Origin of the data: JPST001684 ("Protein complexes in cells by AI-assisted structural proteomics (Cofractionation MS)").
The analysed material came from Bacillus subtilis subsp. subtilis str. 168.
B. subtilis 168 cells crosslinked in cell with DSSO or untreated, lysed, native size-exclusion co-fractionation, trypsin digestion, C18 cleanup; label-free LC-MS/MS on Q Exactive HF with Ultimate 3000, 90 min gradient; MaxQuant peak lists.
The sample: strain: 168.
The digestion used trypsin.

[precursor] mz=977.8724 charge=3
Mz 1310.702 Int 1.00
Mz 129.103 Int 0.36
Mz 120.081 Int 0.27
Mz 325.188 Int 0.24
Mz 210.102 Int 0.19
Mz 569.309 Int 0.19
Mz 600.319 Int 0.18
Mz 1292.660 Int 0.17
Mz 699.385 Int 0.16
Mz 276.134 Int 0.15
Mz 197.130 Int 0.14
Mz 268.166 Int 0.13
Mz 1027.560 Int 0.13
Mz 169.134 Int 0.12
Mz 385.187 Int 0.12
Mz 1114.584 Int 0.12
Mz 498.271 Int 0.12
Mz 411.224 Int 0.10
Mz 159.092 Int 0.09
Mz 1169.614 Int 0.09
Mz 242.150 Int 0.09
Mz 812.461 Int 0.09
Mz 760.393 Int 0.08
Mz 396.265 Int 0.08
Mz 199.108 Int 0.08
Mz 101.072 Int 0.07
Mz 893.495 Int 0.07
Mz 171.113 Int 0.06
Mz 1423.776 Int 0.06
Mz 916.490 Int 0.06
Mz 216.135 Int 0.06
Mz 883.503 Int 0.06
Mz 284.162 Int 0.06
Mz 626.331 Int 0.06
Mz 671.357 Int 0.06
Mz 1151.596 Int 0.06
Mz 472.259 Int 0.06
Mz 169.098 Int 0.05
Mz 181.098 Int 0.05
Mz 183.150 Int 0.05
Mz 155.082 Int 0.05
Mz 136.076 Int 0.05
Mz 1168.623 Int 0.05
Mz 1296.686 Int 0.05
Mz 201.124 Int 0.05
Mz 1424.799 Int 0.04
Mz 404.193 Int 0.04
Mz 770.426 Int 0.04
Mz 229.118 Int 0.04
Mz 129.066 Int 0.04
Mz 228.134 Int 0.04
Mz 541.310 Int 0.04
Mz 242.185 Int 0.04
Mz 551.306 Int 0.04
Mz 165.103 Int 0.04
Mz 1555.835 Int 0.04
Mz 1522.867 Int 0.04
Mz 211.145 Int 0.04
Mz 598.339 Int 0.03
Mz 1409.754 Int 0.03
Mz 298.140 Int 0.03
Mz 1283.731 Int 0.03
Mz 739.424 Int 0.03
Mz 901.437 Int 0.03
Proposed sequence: no reliable match